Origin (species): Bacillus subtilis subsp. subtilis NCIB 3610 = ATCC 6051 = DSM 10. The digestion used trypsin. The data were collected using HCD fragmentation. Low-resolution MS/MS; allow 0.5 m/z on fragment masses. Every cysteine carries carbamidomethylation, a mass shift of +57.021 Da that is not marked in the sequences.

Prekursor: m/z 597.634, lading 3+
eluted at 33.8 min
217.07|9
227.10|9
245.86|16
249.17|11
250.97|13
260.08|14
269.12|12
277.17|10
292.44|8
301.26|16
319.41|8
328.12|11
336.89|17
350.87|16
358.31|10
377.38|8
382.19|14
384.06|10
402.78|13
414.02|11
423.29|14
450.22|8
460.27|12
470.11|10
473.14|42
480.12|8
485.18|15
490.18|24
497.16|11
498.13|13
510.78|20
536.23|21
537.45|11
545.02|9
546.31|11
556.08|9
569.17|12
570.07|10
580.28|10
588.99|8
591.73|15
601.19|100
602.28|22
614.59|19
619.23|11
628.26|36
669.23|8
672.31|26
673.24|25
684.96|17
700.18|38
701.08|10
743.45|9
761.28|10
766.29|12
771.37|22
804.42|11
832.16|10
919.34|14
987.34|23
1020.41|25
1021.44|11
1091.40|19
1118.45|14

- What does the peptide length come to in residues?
  15 residues.

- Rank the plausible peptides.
  SRNDQVATDMHLYLK
ID confidence: 0.99

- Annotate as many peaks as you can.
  [(260.08, "y2"), (402.78, "y6++"), (423.29, "y3"), (460.27, "y7++"), (473.14, "b4"), (510.78, "y8++"), (536.23, "y4"), (546.31, "y9++"), (591.73, "p-H2O+++"), (601.19, "b5"), (602.28, "b5 isotope"), (628.26, "b11++"), (684.96, "b12++"), (700.18, "b6"), (701.08, "b6 isotope"), (766.29, "b13++"), (771.37, "b7"), (804.42, "y6"), (919.34, "y7"), (987.34, "b9"), (1020.41, "y8"), (1021.44, "y8 isotope"), (1091.40, "y9"), (1118.45, "b10")]

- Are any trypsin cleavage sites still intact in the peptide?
  1, on the C-terminal side of R2.